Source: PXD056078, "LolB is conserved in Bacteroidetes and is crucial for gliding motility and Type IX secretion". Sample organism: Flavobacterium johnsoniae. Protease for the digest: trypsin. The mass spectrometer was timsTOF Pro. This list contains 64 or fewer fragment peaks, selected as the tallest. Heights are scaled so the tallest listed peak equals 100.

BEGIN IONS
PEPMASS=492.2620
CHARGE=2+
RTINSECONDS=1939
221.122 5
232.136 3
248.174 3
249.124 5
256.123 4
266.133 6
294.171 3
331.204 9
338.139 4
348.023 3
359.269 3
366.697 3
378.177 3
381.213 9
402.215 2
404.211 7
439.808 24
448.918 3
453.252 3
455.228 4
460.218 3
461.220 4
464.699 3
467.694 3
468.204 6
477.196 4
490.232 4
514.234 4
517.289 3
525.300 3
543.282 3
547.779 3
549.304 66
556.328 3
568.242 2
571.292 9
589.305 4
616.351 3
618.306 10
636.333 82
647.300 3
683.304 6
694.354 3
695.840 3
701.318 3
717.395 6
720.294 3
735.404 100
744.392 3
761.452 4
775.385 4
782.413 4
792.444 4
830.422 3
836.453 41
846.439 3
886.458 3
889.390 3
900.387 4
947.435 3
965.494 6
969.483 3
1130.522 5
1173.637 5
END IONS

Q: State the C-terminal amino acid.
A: Lysine, i.e. K.

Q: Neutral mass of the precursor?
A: 982.509 Da, obtained as 2 × (m/z − 1.00728).

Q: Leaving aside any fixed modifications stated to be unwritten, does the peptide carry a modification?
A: No modifications to list.

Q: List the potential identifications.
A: FTVSPASFK
Chance of being right: 99%
Competing matches: n/a

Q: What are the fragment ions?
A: 381.213 y3; 549.304 y5; 636.333 y6; 735.404 y7; 836.453 y8; 249.124 b2; 717.395 y7-H2O

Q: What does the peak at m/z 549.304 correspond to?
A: The peak at m/z 549.304 is y5: the last 5 residues (PASFK), charge 1+.

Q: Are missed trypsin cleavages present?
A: Count: 0.

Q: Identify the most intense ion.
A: At m/z 735.404: y7, corresponding to the last 7 residues (VSPASFK), charge 1+.